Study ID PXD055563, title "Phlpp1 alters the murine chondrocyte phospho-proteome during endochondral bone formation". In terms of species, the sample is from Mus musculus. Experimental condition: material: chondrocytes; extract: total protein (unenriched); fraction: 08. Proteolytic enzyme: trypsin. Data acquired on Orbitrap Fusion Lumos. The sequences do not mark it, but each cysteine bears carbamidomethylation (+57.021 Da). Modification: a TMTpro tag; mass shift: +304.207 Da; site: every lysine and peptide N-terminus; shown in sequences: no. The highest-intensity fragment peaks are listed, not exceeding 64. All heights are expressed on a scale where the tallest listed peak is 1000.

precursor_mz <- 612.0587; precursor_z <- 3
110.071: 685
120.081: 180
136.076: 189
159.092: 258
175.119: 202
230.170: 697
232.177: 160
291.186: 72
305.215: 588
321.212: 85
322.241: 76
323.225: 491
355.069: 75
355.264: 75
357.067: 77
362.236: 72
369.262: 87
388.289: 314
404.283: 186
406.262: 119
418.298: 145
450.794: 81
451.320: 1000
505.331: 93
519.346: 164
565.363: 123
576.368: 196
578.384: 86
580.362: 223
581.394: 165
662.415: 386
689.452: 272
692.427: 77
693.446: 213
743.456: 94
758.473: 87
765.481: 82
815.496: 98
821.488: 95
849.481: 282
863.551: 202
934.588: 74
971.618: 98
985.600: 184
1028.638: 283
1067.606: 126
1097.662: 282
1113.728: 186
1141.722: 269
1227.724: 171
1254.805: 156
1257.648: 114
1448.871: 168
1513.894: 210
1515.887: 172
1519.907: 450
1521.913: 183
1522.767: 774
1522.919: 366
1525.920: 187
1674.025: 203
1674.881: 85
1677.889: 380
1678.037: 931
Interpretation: KYAGLLEK
Estimated confidence: 99%
PTMs: only the fixed ones | Formula: C67[13C]21H147N13[15N]6O21 | Theoretical neutral mass: 1833.1546 Da | Mass error: -0.2 ppm | Share of listed intensity explained: 25% | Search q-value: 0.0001 | Protein: Platelet-activating factor acetylhydrolase IB subunit beta (Pafah1b1, P63005) | Residues: 46-53 | Organism: Mus musculus | Neutral mass: 1833.154 Da | Stretches of unproven order: none
Annotated peaks: 136.076 [Imm-Y], 305.215 [whole tag], 369.262 [b1++], 450.794 [b2++], 451.320 [y1], 580.362 [y2], 692.427 [b7++], 693.446 [y3], 863.551 [y5], 934.588 [y6], 971.618 [b3], 1028.638 [b4], 1113.728 [a5], 1141.722 [b5], 1254.805 [b6]